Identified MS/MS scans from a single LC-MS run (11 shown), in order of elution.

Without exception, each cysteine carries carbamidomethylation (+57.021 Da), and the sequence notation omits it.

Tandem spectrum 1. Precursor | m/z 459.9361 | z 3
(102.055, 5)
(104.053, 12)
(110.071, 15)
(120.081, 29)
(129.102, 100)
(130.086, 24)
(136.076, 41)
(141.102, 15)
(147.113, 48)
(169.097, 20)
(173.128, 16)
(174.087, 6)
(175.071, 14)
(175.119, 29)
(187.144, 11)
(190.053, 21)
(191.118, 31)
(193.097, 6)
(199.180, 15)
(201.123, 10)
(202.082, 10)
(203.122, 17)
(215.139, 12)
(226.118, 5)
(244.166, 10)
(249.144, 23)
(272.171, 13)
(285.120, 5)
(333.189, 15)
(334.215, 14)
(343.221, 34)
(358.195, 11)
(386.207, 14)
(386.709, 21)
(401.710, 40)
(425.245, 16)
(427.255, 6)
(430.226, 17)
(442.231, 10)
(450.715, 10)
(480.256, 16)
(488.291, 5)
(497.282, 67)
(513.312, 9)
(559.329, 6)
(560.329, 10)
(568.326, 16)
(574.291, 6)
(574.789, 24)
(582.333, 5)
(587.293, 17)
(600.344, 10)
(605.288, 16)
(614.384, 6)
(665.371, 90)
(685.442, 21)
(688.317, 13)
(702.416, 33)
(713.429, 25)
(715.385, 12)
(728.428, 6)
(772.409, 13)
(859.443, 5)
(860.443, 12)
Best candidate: RKVESLPAPQPR
Reliability: 0.99
Alternatives: nothing close
Explained intensity: 25% | Source protein: Chromatin-remodeling complex ATPase chain Iswi (A0A7M7T655)
Fragment matches: imm(E) 102.055, y1 175.119, y4++ 249.144, y2 272.171, y6++ 333.189, y4-NH3 480.256, y4 497.282, b4 513.312, b5-H2O 582.333, b5 600.344, y6 665.371, b6 713.429

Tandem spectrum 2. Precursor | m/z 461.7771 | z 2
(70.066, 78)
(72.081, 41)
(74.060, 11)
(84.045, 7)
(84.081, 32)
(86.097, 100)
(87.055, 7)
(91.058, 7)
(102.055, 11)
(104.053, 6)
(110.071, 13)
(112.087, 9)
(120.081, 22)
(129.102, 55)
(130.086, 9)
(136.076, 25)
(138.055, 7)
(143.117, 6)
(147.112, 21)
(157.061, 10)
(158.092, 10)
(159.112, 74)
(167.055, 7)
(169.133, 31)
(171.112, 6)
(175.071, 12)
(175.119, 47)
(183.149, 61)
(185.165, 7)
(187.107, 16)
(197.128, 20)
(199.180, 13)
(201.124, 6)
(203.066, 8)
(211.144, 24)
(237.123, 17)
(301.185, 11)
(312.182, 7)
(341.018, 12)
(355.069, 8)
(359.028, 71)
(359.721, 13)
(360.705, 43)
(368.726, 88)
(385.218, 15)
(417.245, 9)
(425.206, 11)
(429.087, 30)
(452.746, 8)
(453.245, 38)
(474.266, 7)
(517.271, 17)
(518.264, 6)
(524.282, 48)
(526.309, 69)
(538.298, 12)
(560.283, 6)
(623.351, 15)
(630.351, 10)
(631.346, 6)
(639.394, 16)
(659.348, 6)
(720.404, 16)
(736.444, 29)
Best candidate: SVPITLHR
Reliability: 0.99
Alternatives: nothing close
Explained intensity: 51% | Source protein: DAD domain-containing protein (A0A7M7M662)
Fragment matches: imm(P) 70.066, imm(V) 72.081, imm(T) 74.060, imm(L/I) 86.097, imm(H) 110.071, imm(R-NH3) 112.087, y1-NH3 158.092, a2 159.112, int. VP-CO 169.133, y1 175.119, int. PI-CO 183.149, b2 187.107, int. VP 197.128, int. PI 211.144, y6-H2O++ 359.721, y6++ 368.726, y4 526.309, y5 639.394, y6 736.444

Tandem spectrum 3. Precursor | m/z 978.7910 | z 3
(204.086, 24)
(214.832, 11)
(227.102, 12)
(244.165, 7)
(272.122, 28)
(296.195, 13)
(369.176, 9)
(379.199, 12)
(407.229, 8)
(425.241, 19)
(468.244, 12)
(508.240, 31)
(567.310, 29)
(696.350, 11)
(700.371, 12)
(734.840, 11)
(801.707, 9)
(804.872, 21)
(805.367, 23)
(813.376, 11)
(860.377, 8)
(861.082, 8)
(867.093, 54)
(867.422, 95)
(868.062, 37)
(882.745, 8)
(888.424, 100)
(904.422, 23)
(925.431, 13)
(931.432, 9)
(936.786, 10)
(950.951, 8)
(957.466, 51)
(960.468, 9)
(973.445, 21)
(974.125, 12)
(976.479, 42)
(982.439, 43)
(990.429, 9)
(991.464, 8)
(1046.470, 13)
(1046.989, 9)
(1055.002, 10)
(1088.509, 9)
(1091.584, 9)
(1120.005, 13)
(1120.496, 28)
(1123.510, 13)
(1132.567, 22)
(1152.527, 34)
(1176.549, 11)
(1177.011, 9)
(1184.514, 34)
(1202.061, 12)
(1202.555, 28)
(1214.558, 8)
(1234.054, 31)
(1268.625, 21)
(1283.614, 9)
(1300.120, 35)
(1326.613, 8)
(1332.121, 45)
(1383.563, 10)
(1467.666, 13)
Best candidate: AAEPVVEM(ox)KPEEPKMEM(ox)PQKDEMTK
Reliability: 0.85
Alternatives: AAEPVVEM(ox)KPEEPKM(ox)EMPQKDEMTK (confidence 0.05)
Explained intensity: 46% | Source protein: Uncharacterized protein (A0A7M7IMA8)
Fragment matches for the first candidate: b3 272.122, int. PVV 296.195, b4 369.176, y3 379.199, int. EPVV 425.241, b5 468.244, y4 508.240, b6 567.310, b7 696.350, y13++ 804.872, y13++ M+1 805.367, y14-H2O++ 860.377, y23+++ 931.432, y16-H2O++ 973.445, y8 976.479, y16++ 982.439, y17++ 1046.470, y18++ 1120.005, y9 1123.510, y19-CH4SO++ 1152.527, y19++ 1184.514, y20-CH4SO++ 1202.061, y20-CH4SO++ M+1 1202.555, y20++ 1234.054, y22-CH4SO++ 1300.120, b12 1326.613, y22++ 1332.121, parent++ 1467.666

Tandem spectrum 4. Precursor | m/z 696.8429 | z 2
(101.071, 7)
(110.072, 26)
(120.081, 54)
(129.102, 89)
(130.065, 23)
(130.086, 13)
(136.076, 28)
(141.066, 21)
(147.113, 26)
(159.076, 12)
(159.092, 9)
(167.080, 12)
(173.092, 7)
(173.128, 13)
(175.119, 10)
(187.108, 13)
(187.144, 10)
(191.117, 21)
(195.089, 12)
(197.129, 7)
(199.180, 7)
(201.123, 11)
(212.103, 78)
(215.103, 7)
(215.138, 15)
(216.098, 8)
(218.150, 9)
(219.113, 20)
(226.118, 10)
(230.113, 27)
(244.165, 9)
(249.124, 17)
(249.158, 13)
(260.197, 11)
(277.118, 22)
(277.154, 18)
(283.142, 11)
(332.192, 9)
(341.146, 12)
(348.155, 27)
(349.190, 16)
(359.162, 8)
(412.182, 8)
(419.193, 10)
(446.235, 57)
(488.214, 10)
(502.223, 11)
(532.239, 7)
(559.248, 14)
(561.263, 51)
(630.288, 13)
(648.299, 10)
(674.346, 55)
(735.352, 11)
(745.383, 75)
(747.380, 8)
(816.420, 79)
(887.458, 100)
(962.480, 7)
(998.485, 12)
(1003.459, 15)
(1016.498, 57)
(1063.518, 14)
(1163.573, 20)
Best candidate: GTAFEAAALDGGNAK
Reliability: 0.99
Alternatives: nothing close
Explained intensity: 72% | Source protein: Electron transfer flavoprotein subunit alpha (A0A7M7ISG8)
Fragment matches: imm(F) 120.081, y1-H2O 129.102, y1-NH3 130.086, b2-H2O 141.066, y1 147.113, b2 159.076, int. TA 173.092, int. AF-CO 191.117, y2-NH3 201.123, b3-H2O 212.103, y2 218.150, int. AF 219.113, b3 230.113, int. FE-CO 249.124, int. FE 277.118, y3 332.192, int. AFE 348.155, int. AFEA 419.193, y5 446.235, b5-H2O 488.214, b6-H2O 559.248, y6 561.263, b7-H2O 630.288, b7 648.299, y7 674.346, y8 745.383, y9 816.420, y10 887.458, y11-H2O 998.485, y11 1016.498, y12 1163.573

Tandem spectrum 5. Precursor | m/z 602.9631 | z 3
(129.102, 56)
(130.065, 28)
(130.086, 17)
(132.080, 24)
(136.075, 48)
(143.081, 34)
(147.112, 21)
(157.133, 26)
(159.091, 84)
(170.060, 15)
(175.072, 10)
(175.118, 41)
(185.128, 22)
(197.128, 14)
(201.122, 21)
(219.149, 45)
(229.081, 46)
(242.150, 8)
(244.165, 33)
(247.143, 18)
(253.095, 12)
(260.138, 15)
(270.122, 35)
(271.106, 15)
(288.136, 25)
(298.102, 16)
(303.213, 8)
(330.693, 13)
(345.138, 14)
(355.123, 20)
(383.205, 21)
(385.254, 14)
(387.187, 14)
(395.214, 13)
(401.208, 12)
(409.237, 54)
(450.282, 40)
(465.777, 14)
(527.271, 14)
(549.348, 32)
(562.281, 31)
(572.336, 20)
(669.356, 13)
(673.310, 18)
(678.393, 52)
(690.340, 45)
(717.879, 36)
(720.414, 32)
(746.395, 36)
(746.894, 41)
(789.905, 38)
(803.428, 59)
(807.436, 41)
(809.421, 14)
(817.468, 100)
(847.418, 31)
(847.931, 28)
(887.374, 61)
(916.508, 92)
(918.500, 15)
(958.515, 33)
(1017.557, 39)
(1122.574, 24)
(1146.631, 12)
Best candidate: (ac)-ADSGPSKSDIEEVFKR
Reliability: 0.90
Alternatives: nothing close
Explained intensity: 31% | Source protein: Arf-GAP domain-containing protein (100119166, A0A7M7IPK8)
Fragment matches: y1 175.118, b2 229.081, b3-H2O 298.102, y2 303.213, y5-H2O++ 330.693, b4-H2O 355.123, y6-H2O++ 395.214, y3 450.282, y4 549.348, y11++ 669.356, y5 678.393, y12++ 717.879, y13++ 746.395, y13++ M+1 746.894, y14++ 789.905, y6 807.436, y15++ 847.418, b9 887.374, y9 1122.574
Probable second peptide in the scan: AASDIAMTDLPPTHPIR (3+), giving b2 143.081, b4 345.138, y3 385.254, y6 720.414, y7 817.468

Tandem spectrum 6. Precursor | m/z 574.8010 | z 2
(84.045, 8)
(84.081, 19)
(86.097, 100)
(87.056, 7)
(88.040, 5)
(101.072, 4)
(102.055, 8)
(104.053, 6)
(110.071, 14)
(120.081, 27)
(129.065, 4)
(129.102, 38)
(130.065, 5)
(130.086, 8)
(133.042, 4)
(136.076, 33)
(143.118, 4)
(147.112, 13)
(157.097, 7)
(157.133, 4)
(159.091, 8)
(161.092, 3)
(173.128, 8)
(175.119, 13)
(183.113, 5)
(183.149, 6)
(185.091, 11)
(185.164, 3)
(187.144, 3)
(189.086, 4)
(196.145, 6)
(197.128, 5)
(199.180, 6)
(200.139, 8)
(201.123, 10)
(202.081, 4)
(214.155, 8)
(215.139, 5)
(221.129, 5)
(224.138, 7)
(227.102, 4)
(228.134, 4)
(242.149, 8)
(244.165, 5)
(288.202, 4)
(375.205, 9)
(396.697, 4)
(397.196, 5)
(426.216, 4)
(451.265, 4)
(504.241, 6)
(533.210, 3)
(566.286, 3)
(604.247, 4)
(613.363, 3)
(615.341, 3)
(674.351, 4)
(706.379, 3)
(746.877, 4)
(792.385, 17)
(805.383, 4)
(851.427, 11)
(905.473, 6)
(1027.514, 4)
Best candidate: SPIPEAYFPK
Reliability: 0.90
Alternatives: nothing close
Explained intensity: 52% | Source protein: Tyrosinase copper-binding domain-containing protein (A0A7M7Q8P5)
Fragment matches: imm(E-H2O) 84.045, imm(K-NH3) 84.081, imm(L/I) 86.097, imm(E) 102.055, imm(F) 120.081, y1-H2O 129.102, y1-NH3 130.086, imm(Y) 136.076, y1 147.112, a2 157.097, b2 185.091, y2 244.165, y7++ 426.216, parent-NH3++ 566.286, y7 851.427

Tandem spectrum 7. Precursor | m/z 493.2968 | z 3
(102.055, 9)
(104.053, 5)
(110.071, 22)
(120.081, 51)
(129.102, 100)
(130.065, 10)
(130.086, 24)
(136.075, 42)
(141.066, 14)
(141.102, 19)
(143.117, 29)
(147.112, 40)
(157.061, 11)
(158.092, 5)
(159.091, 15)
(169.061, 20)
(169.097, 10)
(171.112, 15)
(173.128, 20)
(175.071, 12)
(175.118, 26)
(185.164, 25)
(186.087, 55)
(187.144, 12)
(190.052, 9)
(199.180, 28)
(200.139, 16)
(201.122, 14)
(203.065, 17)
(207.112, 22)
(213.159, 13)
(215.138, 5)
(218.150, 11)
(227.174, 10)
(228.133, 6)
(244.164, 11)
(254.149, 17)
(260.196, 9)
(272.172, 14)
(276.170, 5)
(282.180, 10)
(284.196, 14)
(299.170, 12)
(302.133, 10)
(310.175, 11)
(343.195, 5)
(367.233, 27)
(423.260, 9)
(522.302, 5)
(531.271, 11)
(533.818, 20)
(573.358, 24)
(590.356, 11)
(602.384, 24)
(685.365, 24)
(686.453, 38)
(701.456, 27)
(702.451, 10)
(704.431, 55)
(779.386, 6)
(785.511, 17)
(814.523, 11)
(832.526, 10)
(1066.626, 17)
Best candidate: ANLISFKPAILYK
Reliability: 0.99
Alternatives: nothing close
Explained intensity: 41%
Fragment matches: imm(F) 120.081, y1-H2O 129.102, y1-NH3 130.086, imm(Y) 136.075, y1 147.112, a2 158.092, b2-NH3 169.061, b2 186.087, int. PAI 282.180, b3 299.170, y2 310.175, y3 423.260, y9++ 533.818, y10++ 590.356, y6 704.431, y7 832.526, y9 1066.626

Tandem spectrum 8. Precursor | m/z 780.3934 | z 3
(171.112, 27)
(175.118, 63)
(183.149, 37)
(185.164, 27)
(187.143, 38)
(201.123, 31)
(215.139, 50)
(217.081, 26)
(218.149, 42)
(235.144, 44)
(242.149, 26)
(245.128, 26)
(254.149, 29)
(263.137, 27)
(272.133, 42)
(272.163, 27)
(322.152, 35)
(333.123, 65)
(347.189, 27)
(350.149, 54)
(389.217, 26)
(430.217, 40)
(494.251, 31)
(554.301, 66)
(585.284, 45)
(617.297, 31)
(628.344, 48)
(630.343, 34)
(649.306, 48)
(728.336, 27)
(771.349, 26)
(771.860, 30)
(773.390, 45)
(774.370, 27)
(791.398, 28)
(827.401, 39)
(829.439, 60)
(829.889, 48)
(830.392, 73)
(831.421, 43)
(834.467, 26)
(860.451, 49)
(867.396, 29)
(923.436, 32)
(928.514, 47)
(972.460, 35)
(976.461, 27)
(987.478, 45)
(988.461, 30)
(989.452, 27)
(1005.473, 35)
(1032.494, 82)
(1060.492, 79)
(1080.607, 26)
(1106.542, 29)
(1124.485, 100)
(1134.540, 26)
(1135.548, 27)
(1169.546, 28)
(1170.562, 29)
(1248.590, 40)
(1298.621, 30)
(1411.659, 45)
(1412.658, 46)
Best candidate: KTSEAIQAVYNFDQHLFEAK
Reliability: 0.90
Alternatives: nothing close
Explained intensity: 21% | Source protein: E3 SUMO-protein ligase RanBP2 (100120774, A0A7M7H287)
Fragment matches: y2-NH3 201.123, y2 218.149, y3 347.189, y8++ 494.251, b6 630.343, y13++ 791.398, b8 829.439, b9 928.514, y8 987.478, y9 1134.540, y9 M+1 1135.548, y10 1248.590, y11 1411.659, y11 M+1 1412.658

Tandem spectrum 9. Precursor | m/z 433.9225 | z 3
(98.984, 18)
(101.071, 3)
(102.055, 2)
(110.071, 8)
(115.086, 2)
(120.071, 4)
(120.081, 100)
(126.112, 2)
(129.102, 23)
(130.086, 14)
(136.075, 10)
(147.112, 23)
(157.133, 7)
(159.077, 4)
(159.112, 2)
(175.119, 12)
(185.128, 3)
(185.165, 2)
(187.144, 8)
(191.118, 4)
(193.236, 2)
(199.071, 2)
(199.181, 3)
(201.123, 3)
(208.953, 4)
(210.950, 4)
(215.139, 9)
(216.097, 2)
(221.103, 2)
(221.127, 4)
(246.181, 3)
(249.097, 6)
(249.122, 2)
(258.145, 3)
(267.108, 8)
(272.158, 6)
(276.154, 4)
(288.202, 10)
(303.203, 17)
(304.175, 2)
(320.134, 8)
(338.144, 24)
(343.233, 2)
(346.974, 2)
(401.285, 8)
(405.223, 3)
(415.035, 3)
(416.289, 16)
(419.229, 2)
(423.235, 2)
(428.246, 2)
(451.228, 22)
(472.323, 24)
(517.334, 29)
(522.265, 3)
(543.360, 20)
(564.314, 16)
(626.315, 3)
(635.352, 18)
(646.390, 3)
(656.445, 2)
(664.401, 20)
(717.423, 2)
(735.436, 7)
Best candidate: LSQVSELAAIIR
Reliability: 0.90
Alternatives: nothing close
Explained intensity: 15% | Source protein: Coatomer subunit gamma (A0A7M7PXV6)
Fragment matches: imm(Q) 101.071, imm(E) 102.055, y1 175.119, b2 201.123, y2 288.202, y3 401.285, b4 428.246, y4 472.323, y5 543.360, b6-H2O 626.315, y6 656.445
Probable second peptide in the scan: EHALLAFTLGVK (3+), giving y1 147.112, y2 246.181, b2 267.108, y3 303.203, b3 338.144, y4 416.289, b4 451.228, y5 517.334, b5 564.314, b6 635.352, y6 664.401, y7 735.436

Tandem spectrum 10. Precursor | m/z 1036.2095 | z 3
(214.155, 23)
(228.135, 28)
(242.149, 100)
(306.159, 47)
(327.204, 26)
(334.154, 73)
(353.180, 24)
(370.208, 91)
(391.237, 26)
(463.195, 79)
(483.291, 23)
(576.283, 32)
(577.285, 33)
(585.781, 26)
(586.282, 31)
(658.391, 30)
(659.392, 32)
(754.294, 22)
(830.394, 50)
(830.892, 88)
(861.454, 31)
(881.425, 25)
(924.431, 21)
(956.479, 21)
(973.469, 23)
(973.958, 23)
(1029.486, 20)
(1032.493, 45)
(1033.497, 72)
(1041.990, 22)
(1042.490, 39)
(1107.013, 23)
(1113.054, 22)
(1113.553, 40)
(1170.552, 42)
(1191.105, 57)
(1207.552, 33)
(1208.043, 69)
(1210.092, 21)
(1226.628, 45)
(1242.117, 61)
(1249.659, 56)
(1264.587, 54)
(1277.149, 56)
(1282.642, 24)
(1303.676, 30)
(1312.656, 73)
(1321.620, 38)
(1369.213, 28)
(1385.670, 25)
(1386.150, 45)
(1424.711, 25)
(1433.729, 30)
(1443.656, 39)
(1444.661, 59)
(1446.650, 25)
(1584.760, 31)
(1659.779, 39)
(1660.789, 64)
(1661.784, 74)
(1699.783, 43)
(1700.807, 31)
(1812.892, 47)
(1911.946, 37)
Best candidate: LQQLATAGVDVVVLDSSQGNSKYQVDMIK
Reliability: 0.90
Alternatives: nothing close
Explained intensity: 34% | Source protein: Inosine-5'-monophosphate dehydrogenase (A0A7M7T9R4)
Fragment matches: a2 214.155, int. AGV 228.135, b2 242.149, b3-NH3 353.180, b3 370.208, y3 391.237, b4 483.291, y17++ 956.479, y20++ 1113.054, y20++ M+1 1113.553, y22++ 1191.105, y23++ 1226.628, y24++ 1277.149, y11 1282.642, y25-H2O++ 1303.676, y25++ 1312.656, y26++ 1369.213, y27-NH3++ 1424.711, y14 1584.760, y15 1699.783, y16 1812.892, y17 1911.946

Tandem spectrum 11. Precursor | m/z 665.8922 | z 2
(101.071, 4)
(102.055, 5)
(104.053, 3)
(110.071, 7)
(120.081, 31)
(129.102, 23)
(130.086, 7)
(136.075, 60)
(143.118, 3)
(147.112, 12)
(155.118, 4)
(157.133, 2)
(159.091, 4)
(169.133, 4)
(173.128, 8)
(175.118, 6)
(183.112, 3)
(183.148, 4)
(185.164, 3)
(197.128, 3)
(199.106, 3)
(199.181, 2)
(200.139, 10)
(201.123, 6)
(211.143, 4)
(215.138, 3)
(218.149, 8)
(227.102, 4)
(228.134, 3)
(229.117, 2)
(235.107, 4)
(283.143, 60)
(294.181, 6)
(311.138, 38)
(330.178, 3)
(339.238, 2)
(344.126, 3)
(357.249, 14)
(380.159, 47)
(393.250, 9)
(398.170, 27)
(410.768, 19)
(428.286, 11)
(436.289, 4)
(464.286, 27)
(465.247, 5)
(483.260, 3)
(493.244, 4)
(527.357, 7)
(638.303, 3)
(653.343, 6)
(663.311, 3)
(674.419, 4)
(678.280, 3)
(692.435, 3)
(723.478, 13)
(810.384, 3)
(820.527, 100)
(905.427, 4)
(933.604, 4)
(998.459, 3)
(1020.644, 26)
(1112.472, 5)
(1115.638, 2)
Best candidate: YFSLPPVVAPLK
Reliability: 0.99
Alternatives: nothing close
Explained intensity: 82% | Source protein: Glycine--tRNA ligase (100123216, A0A7M7GBT4)
Fragment matches: imm(F) 120.081, y1-H2O 129.102, y1-NH3 130.086, imm(Y) 136.075, y1 147.112, int. PV-CO 169.133, int. SL-CO 173.128, int. SL-H2O 183.112, int. LP-CO 183.148, int. PV 197.128, int. SL 201.123, int. LP 211.143, int. FS 235.107, a2 283.143, int. PPV 294.181, b2 311.138, y3-H2O 339.238, y3 357.249, b3-H2O 380.159, int. PPVV 393.250, b3 398.170, y8++ 410.768, y4 428.286, int. PPVVA 464.286, b4-H2O 493.244, y5 527.357, y7 723.478, y8 820.527, y9 933.604, y10 1020.644

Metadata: The sample was taken from Nasonia vitripennis. enzyme=trypsin. The mass spectrometer was Q Exactive HF.